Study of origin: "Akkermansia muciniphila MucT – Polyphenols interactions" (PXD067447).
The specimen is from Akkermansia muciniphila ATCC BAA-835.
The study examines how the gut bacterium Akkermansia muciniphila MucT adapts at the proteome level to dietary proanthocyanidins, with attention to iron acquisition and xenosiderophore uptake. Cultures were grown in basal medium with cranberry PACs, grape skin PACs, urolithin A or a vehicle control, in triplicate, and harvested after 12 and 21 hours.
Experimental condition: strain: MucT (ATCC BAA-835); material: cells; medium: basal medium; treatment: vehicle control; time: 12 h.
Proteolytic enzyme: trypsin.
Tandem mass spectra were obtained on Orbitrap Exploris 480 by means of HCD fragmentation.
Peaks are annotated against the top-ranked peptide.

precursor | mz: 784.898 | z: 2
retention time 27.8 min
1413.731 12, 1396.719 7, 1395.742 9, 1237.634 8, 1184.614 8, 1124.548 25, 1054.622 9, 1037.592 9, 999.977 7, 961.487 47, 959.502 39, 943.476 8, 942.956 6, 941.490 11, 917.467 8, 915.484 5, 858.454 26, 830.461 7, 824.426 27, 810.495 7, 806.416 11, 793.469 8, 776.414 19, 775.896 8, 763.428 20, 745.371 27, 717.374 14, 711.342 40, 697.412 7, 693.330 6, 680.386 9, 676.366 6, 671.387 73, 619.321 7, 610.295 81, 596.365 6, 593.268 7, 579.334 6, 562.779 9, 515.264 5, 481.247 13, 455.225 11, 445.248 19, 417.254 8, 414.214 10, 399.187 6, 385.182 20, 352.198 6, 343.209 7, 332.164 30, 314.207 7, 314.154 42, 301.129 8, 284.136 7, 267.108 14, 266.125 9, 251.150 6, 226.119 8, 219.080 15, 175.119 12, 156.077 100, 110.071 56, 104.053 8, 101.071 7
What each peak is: 156.077 -> y1 | 284.136 -> y2 | 385.182 -> y3 | 610.295 -> y5 | 711.342 -> y6 | 824.426 -> y7 | 961.487 -> y8 | 481.247 -> y8(2+) | 1124.548 -> y9 | 562.779 -> y9(2+) | 1237.634 -> y10 | 619.321 -> y10(2+) | 219.080 -> b2 | 332.164 -> b3 | 445.248 -> b4 | 745.371 -> b6 | 858.454 -> b7 | 959.502 -> b8 | 1184.614 -> b10 | 1413.731 -> b12 | 266.125 -> y2-18 | 267.108 -> y2-17 | 593.268 -> y5-17 | 693.330 -> y6-18 | 806.416 -> y7-18 | 943.476 -> y8-18 | 314.154 -> b3-18 | 941.490 -> b8-18 | 417.254 -> a4 | 717.374 -> a6 | 830.461 -> a7 | 775.896 -> parent-18(2+) | 226.119 -> internal PQ | 251.150 -> internal HL | 301.129 -> internal YH | 314.207 -> internal SIL | 352.198 -> internal HLT | 414.214 -> internal LYH | 455.225 -> internal PQTQ | 515.264 -> internal YHLT | 101.071 -> imm. Q | 104.053 -> imm. M | 110.071 -> imm. H
Suggested sequence: MSILYHLTPQTQH
Probability correct: 0.99
Next best: none
PTMs: none
Elemental formula: C70H109N19O20S
Calculated mass: 1567.7817 Da
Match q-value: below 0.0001
Species: Akkermansia muciniphila
Order taken from the database: M1-S2, P9-Q10
Probable co-eluting peptide: IDSTVMLLTPRPAR, 2+, precursor 785.44. Ions: 175.119 -> y1 | 343.209 -> y3 | 596.365 -> y5 | 697.412 -> y6 | 810.495 -> y7 | 1054.622 -> y9